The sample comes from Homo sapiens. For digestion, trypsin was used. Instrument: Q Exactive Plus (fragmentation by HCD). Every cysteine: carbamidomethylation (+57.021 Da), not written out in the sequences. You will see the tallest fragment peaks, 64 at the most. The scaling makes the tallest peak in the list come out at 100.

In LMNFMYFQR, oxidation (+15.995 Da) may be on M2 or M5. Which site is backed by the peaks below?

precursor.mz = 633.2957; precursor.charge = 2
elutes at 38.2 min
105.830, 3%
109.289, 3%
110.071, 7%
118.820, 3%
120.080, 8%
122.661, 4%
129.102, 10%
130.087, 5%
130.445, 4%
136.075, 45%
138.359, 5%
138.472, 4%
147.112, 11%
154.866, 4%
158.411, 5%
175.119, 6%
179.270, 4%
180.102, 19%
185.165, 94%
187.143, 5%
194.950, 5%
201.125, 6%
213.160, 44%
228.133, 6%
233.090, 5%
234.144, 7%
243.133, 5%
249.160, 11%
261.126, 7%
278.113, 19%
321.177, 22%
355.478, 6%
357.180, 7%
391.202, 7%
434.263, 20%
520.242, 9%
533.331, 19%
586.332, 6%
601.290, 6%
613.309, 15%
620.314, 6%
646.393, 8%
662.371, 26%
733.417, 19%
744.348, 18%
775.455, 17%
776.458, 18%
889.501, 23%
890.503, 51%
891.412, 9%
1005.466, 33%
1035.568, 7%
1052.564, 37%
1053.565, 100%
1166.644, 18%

The assignment to M2 agrees with y5+ at 744.348, y6+ at 891.412 and y7+ at 1005.466, while the assignment to M5 does not. Localized to M2: LM[Oxidation]NFMYFQR.

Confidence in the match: secure, 99%
Peak labels: 175.119 is y1+ | 613.309 is y4+ | 744.348 is y5+ | 891.412 is y6+ | 1005.466 is y7+ | 261.126 is b2+ | 601.290 is precursor-CH4SO++ | 120.080 is imm(F) | 136.075 is imm(Y)